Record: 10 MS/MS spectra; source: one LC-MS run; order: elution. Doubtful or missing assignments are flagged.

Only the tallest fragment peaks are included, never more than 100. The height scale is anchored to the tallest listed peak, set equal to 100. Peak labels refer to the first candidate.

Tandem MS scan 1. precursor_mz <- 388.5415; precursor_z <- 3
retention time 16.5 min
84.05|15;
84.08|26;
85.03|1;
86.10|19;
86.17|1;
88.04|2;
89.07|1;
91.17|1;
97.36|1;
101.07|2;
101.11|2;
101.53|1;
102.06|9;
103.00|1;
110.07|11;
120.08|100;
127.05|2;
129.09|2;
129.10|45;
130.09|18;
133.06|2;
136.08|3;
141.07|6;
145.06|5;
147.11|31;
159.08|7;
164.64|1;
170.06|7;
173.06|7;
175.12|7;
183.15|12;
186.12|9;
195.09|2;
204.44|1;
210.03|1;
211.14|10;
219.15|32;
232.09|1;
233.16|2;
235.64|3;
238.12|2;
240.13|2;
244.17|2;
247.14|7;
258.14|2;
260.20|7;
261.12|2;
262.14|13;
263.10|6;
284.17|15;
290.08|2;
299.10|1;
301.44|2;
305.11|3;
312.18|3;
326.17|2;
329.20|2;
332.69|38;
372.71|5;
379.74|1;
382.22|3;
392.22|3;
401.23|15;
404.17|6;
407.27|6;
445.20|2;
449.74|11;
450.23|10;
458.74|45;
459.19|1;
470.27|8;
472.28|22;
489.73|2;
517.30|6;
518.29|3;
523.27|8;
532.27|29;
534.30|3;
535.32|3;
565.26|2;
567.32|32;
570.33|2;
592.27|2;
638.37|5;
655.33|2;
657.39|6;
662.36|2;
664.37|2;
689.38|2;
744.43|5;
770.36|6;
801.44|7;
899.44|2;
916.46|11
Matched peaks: 147.11: y1; 260.20: y2; 407.27: y3; 535.32: y4; 664.37: y5; 332.69: y5^2; 258.14: b2; 129.10: y1-18; 130.09: y1-17; 518.29: y4-17; 240.13: b2-18; 101.11: a1; 84.05: Imm-E-18; 84.08: Imm-K-17; 86.10: Imm-L/I; 101.07: Imm-Q; 102.06: Imm-E; 120.08: Imm-F
Putative peptide: KENQEQFLK
ID confidence: 0.80
Neutral mass: 1162.603 Da

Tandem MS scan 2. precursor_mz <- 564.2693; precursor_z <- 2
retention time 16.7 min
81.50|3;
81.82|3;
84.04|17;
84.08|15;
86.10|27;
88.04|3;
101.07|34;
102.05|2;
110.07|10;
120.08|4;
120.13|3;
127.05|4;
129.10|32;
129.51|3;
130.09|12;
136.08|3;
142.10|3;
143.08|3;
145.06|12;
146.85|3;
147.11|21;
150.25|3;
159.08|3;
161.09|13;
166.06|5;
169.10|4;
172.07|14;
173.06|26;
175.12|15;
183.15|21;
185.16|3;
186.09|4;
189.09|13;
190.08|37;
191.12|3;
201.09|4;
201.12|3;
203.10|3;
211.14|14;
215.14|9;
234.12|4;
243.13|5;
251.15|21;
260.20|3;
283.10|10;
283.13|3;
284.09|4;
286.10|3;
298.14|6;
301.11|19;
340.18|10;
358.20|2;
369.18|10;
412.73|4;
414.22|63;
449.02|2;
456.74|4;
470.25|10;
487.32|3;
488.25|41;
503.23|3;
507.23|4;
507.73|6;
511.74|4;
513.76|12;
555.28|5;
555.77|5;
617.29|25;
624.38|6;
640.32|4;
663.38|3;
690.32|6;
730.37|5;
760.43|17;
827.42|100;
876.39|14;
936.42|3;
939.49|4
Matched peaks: 175.12: y1; 488.25: y4; 617.29: y5; 730.37: y6; 827.42: y7; 414.22: y7^2; 173.06: b2; 301.11: b3; 283.10: b3-18; 284.09: b3-17; 88.04: a1; 145.06: a2; 183.15: int. PI-28; 186.09: int. GQ; 211.14: int. PI; 215.14: int. IE-28; 243.13: int. IE; 340.18: int. PIE; 84.04: Imm-E-18; 86.10: Imm-L/I; 101.07: Imm-Q; 102.05: Imm-E
Putative peptide: DGQPIEPSER
ID confidence: 0.90
PTMs: none | Theoretical neutral mass: 1126.5255 Da | Error: -1.3 ppm | Neutral mass: 1126.524 Da

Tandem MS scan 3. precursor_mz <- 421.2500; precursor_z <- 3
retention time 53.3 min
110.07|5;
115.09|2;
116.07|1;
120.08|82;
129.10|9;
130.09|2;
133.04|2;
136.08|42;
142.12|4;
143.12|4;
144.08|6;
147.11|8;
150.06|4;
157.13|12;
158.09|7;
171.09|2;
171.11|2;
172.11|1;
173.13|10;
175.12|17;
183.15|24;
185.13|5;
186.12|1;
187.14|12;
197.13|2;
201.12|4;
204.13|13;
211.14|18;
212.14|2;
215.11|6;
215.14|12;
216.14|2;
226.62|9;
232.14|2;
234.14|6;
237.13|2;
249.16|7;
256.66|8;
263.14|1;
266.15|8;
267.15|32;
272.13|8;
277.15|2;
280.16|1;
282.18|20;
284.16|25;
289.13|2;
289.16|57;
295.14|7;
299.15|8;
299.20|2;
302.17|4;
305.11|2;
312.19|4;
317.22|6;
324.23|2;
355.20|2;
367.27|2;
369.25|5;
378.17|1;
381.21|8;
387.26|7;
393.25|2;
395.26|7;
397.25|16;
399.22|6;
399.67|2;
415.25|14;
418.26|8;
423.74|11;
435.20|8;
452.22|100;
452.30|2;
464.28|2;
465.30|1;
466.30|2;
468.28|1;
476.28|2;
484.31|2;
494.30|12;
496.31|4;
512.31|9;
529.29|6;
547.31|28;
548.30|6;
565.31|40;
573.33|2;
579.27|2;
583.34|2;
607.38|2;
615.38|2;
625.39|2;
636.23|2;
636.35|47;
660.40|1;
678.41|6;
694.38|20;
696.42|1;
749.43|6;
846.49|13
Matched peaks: no assignments
Putative peptide: no confident match
Neutral mass: 1260.728 Da
A peptide near this m/z would explain some peaks: ITSIPIALYGGR (3+, m/z 420.92): 175.12: y1; 215.14: b2; 232.14: y2; 289.16: y3; 302.17: b3; 415.25: b4; 452.22: y4; 512.31: b5; 565.31: y5; 625.39: b6; 636.35: y6; 749.43: y7; 846.49: y8

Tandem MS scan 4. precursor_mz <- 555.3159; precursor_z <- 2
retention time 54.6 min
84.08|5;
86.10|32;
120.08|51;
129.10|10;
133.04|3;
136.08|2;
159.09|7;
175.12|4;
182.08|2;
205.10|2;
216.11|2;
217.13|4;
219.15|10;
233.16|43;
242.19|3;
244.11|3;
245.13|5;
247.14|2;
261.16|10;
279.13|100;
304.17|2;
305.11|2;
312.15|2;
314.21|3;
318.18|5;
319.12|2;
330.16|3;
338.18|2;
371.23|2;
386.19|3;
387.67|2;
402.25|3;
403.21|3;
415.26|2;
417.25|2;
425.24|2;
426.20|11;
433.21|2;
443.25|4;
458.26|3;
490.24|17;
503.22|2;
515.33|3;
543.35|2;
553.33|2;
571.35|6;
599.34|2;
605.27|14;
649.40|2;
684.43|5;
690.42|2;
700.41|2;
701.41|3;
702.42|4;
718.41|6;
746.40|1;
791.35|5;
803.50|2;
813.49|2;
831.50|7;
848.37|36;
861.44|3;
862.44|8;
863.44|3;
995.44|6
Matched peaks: no assignments
Putative peptide: no confident match
Neutral mass: 1108.617 Da

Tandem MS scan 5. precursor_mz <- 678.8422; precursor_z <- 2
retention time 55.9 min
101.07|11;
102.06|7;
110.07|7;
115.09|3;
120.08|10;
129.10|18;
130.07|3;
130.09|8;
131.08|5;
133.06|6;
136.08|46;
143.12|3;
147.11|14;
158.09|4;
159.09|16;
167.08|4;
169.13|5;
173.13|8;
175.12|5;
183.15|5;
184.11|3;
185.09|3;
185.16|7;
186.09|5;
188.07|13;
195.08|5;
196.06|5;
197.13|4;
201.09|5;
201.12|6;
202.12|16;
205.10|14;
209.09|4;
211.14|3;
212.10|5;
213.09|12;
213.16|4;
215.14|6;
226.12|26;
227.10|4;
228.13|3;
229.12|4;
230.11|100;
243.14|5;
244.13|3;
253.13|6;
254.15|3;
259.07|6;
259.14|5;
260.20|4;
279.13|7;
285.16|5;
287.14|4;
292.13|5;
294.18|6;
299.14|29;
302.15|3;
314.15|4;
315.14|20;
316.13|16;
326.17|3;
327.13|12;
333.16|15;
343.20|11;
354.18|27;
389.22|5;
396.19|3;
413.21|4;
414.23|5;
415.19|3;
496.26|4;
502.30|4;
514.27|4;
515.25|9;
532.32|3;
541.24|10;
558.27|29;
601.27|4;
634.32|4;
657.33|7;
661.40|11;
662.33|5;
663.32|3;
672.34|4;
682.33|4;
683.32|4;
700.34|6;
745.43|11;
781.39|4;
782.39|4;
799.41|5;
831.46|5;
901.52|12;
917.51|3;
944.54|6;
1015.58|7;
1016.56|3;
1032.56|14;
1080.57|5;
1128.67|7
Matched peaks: no assignments
Putative peptide: unidentified
Neutral mass: 1355.670 Da

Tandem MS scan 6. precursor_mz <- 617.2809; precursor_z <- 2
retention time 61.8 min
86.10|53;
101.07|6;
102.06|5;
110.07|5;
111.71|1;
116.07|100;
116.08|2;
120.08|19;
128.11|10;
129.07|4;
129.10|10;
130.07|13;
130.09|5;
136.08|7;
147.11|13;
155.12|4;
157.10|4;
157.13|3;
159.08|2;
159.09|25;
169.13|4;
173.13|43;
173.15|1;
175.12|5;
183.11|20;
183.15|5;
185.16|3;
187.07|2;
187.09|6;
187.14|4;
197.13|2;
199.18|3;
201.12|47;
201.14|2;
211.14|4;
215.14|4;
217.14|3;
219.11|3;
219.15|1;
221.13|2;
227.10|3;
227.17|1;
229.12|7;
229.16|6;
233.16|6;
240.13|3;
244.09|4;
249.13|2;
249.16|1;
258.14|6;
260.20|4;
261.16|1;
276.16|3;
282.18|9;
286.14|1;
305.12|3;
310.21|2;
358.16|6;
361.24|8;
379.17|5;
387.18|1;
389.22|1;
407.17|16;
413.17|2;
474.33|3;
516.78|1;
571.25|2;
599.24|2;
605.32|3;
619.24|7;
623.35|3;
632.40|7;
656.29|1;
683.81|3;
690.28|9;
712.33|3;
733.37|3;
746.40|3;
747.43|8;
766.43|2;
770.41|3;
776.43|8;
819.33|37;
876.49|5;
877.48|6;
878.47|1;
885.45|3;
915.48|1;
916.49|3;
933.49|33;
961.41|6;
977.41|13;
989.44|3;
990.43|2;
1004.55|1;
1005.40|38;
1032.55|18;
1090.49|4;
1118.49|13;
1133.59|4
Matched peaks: 116.07: y1; 229.16: y2; 407.17: b4; 619.24: b6; 690.28: b7; 819.33: b8; 1005.40: b9; 1118.49: b10; 211.14: y2-18; 712.33: y6-18; 379.17: a4; 977.41: a9; 1090.49: a10; 413.17: int. PDAE; 86.10: Imm-L/I; 101.07: Imm-Q; 102.06: Imm-E; 110.07: Imm-H; 159.09: Imm-W
Putative peptide: (pyro)-QSAHPDAEWLP
ID confidence: 0.70
Neutral mass: 1232.547 Da

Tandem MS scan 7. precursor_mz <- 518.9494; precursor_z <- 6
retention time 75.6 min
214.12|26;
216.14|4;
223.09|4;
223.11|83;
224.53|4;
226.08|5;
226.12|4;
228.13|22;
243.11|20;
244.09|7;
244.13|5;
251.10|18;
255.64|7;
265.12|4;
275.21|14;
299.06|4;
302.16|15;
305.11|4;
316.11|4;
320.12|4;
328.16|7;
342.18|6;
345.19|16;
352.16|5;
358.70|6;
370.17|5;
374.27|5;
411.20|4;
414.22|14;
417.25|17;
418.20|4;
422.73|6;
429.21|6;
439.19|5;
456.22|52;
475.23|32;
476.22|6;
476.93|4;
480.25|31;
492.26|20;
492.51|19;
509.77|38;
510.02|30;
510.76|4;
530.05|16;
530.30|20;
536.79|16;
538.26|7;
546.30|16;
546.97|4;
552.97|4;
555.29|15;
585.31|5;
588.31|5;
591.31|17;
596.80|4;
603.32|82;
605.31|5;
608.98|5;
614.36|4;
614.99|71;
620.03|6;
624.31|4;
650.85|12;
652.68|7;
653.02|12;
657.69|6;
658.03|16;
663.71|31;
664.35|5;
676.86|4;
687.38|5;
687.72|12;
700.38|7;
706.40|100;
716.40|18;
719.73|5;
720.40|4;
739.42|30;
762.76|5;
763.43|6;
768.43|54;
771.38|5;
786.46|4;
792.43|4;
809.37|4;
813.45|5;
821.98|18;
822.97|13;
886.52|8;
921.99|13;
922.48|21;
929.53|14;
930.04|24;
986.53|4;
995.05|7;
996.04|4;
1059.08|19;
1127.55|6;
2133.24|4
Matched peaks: no assignments
Putative peptide: no confident match
Neutral mass: 3107.653 Da

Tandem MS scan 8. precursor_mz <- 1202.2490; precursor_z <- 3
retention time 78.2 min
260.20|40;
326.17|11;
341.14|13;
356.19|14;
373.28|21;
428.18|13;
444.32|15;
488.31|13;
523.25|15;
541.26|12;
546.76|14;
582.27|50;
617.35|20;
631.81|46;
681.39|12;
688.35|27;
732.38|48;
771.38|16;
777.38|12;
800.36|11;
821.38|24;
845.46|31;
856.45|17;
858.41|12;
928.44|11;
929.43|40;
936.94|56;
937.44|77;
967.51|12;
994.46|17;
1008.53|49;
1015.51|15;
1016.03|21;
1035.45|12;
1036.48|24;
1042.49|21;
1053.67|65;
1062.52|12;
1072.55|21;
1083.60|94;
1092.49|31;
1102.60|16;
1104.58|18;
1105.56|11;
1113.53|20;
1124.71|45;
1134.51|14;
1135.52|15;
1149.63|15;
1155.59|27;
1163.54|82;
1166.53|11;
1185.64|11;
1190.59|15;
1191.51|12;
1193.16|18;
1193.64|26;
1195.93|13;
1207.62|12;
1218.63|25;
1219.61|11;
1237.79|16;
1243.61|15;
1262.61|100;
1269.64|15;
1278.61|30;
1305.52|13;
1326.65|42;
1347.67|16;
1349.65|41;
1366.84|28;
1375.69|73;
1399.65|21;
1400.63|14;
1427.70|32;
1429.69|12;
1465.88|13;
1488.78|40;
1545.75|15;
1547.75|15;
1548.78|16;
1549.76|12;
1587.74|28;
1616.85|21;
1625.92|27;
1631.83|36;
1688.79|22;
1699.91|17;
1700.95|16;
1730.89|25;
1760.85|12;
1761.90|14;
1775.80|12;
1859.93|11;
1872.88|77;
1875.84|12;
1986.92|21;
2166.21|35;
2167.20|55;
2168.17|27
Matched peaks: no assignments
Putative peptide: unidentified
Neutral mass: 3603.725 Da

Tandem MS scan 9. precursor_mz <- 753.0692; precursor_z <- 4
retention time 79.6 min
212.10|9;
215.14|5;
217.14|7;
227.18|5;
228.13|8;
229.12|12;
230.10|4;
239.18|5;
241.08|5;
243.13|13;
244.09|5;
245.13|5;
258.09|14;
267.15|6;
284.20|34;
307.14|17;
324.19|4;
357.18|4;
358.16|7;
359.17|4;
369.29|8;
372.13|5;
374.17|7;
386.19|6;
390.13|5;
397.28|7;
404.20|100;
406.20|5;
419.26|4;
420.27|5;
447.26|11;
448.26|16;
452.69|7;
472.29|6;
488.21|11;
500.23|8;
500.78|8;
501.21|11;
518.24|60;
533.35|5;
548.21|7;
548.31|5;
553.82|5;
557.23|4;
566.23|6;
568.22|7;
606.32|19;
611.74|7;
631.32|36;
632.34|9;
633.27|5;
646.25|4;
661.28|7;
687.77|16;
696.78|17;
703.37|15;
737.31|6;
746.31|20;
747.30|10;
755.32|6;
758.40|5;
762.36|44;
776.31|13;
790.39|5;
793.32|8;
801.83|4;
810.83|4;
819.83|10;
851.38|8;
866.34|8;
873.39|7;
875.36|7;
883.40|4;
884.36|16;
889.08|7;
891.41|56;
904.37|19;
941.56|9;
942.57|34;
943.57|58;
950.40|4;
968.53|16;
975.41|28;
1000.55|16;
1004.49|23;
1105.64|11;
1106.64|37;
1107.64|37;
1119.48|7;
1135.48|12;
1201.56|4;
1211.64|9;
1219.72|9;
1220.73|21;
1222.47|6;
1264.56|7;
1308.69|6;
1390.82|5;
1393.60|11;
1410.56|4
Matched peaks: no assignments
Putative peptide: no confident match
Neutral mass: 3008.248 Da

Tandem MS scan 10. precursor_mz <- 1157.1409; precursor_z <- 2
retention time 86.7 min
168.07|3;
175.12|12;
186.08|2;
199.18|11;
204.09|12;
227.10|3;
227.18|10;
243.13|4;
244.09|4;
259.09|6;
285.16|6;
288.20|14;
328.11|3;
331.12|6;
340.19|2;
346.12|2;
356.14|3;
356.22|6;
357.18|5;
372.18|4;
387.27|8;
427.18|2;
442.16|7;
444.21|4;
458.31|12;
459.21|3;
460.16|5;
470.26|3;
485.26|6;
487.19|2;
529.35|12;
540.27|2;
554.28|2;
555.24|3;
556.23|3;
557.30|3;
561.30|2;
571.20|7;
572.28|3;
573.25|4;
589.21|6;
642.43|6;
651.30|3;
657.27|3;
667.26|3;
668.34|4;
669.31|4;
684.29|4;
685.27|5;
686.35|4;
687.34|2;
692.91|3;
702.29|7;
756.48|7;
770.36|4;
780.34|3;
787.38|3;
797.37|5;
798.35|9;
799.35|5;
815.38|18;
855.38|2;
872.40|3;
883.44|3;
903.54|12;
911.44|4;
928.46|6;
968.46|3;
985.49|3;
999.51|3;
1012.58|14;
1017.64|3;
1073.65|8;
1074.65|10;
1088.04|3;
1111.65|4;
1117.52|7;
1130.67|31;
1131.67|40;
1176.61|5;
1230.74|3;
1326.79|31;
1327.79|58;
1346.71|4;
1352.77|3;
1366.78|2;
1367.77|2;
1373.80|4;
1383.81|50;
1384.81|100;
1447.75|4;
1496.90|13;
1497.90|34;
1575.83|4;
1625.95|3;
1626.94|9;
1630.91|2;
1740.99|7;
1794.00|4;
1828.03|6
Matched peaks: no assignments
Putative peptide: unknown
Neutral mass: 2312.267 Da

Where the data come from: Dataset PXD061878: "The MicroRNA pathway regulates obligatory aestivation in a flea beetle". The sample was obtained from Psylliodes chrysocephalus. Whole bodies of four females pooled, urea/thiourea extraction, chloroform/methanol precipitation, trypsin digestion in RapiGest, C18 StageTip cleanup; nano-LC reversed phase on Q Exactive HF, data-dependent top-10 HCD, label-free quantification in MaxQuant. The sample: material: whole body, adult females (pool of 4). Protein cleavage by trypsin. Fragmentation was carried out by HCD.